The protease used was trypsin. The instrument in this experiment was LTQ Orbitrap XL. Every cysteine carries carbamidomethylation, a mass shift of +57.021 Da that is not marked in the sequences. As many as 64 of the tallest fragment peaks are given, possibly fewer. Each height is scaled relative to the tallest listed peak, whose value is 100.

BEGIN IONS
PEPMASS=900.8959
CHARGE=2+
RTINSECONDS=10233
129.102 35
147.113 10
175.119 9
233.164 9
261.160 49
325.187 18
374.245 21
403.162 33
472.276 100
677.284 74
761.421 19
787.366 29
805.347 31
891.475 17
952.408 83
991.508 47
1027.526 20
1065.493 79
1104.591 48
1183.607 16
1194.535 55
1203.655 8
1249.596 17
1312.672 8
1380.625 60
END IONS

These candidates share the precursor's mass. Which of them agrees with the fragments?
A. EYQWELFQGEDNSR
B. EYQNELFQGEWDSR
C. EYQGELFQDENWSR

A: EYQWELFQGEDNSR.

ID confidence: very strong, 99%
Fragment annotation: 175.119 -> y1; 677.284 -> y6; 805.347 -> y7; 952.408 -> y8; 1065.493 -> y9; 1194.535 -> y10; 1380.625 -> y11; 403.162 -> b3-H2O; 233.164 -> internal-LF-CO; 261.160 -> internal-LF